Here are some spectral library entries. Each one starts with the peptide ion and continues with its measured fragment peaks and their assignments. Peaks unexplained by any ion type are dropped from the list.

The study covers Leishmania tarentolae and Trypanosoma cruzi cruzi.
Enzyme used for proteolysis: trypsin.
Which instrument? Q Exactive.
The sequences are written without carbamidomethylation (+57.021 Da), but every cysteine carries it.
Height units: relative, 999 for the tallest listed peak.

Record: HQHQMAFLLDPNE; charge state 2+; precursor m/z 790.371
110.0712	67	Imm-H
120.0804	35	Imm-F
184.1080	60	internal PN-CO
185.0909	47	internal DP-CO
212.1025	396	internal PN
213.0866	139	internal DP
245.0759	74	y2-NH3
262.1032	287	y2
266.1246	128	b2
327.1301	33	internal DPN
341.1442	38	y3-H2O
342.1281	264	y3-NH3
359.1551	999	y3
367.1619	151	b6++
385.1726	115	b3-H2O
403.1856	32	b3
440.2126	28	internal LDPN
440.6983	263	b7++
457.1560	63	y4-NH3
468.2029	37	internal HQMA
474.1841	160	y4
497.2381	153	b8++
531.2418	95	b4
611.2959	105	b10++
662.2834	101	b5
733.3141	179	b6
880.3884	283	b7
965.4774	46	a8
993.4730	240	b8
1106.5583	140	b9
1204.5591	37	b10-NH3
1221.5808	384	b10
Est. probability: 0.99

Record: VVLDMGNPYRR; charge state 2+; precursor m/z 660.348
112.0870	47	Imm-R-NH3
171.1488	328	a2
175.1188	200	y1
199.1436	328	b2
312.2273	36	b3
427.2559	63	b4
447.2232	999	y7++
504.7375	62	y8++
561.2797	117	y9++
574.3088	106	y4-NH3
610.8131	98	y10++
651.3429	45	prec-H2O++
651.8312	62	prec-NH3++
688.3468	49	y5-NH3
745.3702	56	y6-NH3
876.4103	79	y7-NH3
893.4365	46	y7
991.4376	156	y8-NH3
1008.4600	38	y8
1104.5182	114	y9-NH3
1121.5405	45	y9
1145.5708	78	b10
Est. probability: 0.99

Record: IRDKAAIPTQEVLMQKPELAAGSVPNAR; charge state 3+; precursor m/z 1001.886
257.1613	31	b4++
260.1060	39	internal MQ
385.2181	27	b3
388.2012	23	internal MQK
440.2257	25	y4-NH3
456.2067	46	internal PTQE
457.2535	78	y4
555.2784	41	internal PTQEV
556.3163	19	y5
591.3198	35	y12++
612.3386	57	b11++
643.3538	22	y6
655.3685	94	y13++
661.8737	143	b12++
668.3615	36	internal PTQEVL
700.3736	88	y7
710.8876	23	y14-NH3++
718.4153	77	b13++
740.4781	67	a7
768.4725	305	b7
771.4120	92	y8
783.9354	56	b14++
784.9144	23	y15++
842.4469	124	y9
847.9667	104	b15++
903.5078	28	b16-NH3++
912.0145	181	b16++
955.5287	66	y10
966.5680	19	b9
995.8758	21	prec-H2O+++
996.2166	55	prec-NH3+++
1081.6089	26	b19++
1084.5626	44	y11
1117.1274	46	b20++
1118.5830	55	y21++
1152.6401	27	b21++
1164.6111	18	y12-NH3
1181.6265	999	y12
1223.6692	44	b11
1309.7198	125	y13
1322.7400	66	b12
1407.8346	28	a13
1435.8240	106	b13
1437.7860	82	y14
1538.8672	31	a14
1566.8684	117	b14
1568.8258	86	y15
1681.9008	44	y16
1694.9244	56	b15
1823.0215	40	b16
Est. probability: 0.99